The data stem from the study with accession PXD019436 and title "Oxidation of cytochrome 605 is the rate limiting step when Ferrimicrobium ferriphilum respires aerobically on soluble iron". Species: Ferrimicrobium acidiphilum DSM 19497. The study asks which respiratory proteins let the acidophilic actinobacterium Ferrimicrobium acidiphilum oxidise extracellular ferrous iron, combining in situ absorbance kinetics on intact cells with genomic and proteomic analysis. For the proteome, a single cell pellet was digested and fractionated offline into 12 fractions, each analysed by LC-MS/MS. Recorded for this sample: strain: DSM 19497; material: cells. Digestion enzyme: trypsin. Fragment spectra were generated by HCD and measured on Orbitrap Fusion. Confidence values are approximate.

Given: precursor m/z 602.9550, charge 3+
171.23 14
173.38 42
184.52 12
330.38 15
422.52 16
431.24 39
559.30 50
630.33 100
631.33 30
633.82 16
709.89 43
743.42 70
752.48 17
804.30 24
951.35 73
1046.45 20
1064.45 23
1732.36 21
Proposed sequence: TADEEEEFIIAQANAR
Match confidence: good
Modified residues: none | Precursor mass error: -0.0 ppm | Explained intensity: 69% | Bonds covered: 7 of 15 | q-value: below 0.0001 | Protein match: DNA-directed RNA polymerase subunit beta (rpoB, A0A0D8FWV3) | Position in protein: 497-512 | Species: Ferrimicrobium acidiphilum | Measured neutral mass: 1805.843 Da | Order not fixed by the main ion series: T1-E5, A13-R16
Peak annotations: 431.24 -> y4, 559.30 -> y5, 630.33 -> y6, 743.42 -> y7, 631.33 -> y11++, 804.30 -> b7, 951.35 -> b8, 1064.45 -> b9, 1046.45 -> b9-H2O